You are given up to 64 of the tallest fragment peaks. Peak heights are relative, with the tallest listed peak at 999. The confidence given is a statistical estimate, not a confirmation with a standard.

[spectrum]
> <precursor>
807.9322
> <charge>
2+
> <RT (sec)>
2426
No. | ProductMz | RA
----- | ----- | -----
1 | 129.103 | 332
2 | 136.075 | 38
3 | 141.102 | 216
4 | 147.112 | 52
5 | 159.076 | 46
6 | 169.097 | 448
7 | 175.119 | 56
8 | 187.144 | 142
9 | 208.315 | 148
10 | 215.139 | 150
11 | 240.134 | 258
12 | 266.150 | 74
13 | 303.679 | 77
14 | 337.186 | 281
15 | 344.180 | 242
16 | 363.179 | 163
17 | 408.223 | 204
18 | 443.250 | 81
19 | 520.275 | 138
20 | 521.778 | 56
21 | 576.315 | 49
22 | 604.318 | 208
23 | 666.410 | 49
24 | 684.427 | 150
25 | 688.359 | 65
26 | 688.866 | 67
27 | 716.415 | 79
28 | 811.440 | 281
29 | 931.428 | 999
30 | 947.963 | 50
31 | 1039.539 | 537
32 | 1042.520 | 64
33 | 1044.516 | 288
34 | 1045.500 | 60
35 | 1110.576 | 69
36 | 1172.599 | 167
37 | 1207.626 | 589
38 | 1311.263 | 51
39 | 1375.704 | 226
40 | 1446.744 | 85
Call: TLEVKIPAGIDDGMR
Assignment confidence: almost certain
Modifications: none; Mass error: +3.2 ppm; Matched intensity: 34%; Bond coverage: 7 of 14; Order not shown by the fragments: T1-L2, P7-D12, G13-M14
Annotation:
mz,ion
175.119,y(1)
187.144,a(2)
215.139,b(2)
344.180,b(3)
363.179,y(3)
443.250,b(4)
666.410,b(6)-H2O
684.427,b(6)
931.428,y(9)
1044.516,y(10)
1172.599,y(11)

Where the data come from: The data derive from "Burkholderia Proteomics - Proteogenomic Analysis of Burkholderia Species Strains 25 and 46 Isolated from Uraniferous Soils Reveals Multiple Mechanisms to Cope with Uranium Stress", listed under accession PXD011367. In terms of species, the sample is from Burkholderia sp. H5.7(2011). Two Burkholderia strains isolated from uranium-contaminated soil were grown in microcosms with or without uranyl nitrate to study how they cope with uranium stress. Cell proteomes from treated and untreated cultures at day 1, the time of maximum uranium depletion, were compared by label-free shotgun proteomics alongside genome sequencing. Recorded for this sample: strain: SRS-46; genome: SAMN08567954; material: cells; treatment: uranyl nitrate; dose: 1000 µM uranium; time: 1 day; medium: 4 M medium with 0.04% yeast extract. Digestion enzyme: trypsin. For these measurements the instrument was Q Exactive.